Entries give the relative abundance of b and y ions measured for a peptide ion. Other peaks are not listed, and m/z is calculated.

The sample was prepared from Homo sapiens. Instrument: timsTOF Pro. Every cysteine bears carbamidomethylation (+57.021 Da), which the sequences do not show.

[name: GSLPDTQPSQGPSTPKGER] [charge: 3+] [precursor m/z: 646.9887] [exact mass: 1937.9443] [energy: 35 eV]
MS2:
436.235 | 676 y8²⁺
464.746 | 1000 y9²⁺
528.775 | 570 y10²⁺
586.331 | 479 y5
620.818 | 676 y12²⁺
735.371 | 613 y14²⁺
774.410 | 556 y7
841.411 | 697 y16²⁺
871.463 | 338 y8
928.485 | 500 y9
1240.628 | 613 y12

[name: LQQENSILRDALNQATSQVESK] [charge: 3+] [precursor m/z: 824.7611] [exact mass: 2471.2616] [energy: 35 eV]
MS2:
242.150 | 668 b2
363.187 | 563 y3
370.208 | 536 b3
499.251 | 437 b4
541.801 | 1000 b9²⁺
599.315 | 381 b10²⁺
613.294 | 315 b5
634.833 | 696 b11²⁺
677.346 | 309 y6
691.375 | 293 b12²⁺
700.326 | 602 b6
748.397 | 381 b13²⁺
773.895 | 376 y14²⁺
778.394 | 862 y7
812.426 | 580 b14²⁺
830.437 | 558 y15²⁺
849.431 | 602 y8
886.979 | 381 y16²⁺
898.469 | 735 b16²⁺
930.495 | 481 y17²⁺
977.490 | 254 y9
987.516 | 442 y18²⁺
1052.037 | 387 y19²⁺
1091.533 | 110 y10
1116.067 | 530 y20²⁺
1163.585 | 348 b21²⁺
1204.617 | 309 y11
1268.659 | 249 b11

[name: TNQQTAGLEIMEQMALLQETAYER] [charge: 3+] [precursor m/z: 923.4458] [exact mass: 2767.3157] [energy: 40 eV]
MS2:
472.215 | 1000 b4
538.262 | 614 y4
639.310 | 555 y5
662.832 | 901 y11²⁺
768.352 | 861 y6
814.405 | 911 b8
856.903 | 89 y14²⁺
896.411 | 376 y7
913.445 | 426 y15²⁺
943.448 | 604 b9
1009.495 | 584 y8
1034.508 | 980 y17²⁺
1056.532 | 396 b10
1122.579 | 683 y9
1187.573 | 544 b11
1193.616 | 574 y10